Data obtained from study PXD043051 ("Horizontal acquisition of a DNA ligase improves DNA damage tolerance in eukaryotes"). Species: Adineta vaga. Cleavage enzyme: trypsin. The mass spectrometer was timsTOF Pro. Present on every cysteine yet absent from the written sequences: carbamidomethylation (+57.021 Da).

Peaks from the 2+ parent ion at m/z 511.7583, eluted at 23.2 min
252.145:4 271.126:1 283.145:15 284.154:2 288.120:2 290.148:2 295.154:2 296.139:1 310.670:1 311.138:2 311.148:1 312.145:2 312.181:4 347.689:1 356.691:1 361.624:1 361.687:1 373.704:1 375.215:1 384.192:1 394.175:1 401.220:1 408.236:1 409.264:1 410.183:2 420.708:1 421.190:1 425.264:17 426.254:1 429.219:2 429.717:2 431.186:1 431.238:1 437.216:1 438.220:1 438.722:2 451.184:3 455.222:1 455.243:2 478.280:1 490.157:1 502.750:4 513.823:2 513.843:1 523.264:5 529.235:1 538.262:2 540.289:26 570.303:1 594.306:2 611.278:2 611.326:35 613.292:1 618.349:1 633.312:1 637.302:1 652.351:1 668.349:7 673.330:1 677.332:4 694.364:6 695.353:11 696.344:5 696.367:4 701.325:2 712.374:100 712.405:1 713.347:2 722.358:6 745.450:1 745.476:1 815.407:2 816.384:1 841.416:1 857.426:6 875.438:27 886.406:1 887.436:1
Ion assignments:
m/z 312.181: y2 +HR
m/z 425.264: y3 +I
m/z 540.289: y4 +D
m/z 611.326: y5 +A
m/z 712.374: y6 +T
m/z 356.691: y6++
m/z 875.438: y7 +Y
m/z 438.220: y7++
m/z 311.138: b2 +FY
m/z 295.154: y2-NH3
m/z 408.236: y3-NH3
m/z 523.264: y4-NH3
m/z 594.306: y5-NH3
m/z 694.364: y6-H2O
m/z 695.353: y6-NH3
m/z 347.689: y6-H2O++
m/z 857.426: y7-H2O
m/z 429.219: y7-H2O++
m/z 394.175: b3-H2O
m/z 283.145: a2
m/z 384.192: a3
m/z 502.750: parent-H2O++
m/z 288.120: int TAD
m/z 437.216: int ADIH
m/z 451.184: int YTAD
m/z 429.717: y7-H2O++ iso1
Putative peptide: FYTADIHR (very high, 99%)
Modified residues: none
Calculated mass: 1021.4981 Da
Mass error: +3.8 ppm
Backbone bonds with an ion: 6 of 7
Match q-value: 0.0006
Order taken from the database: H7-R8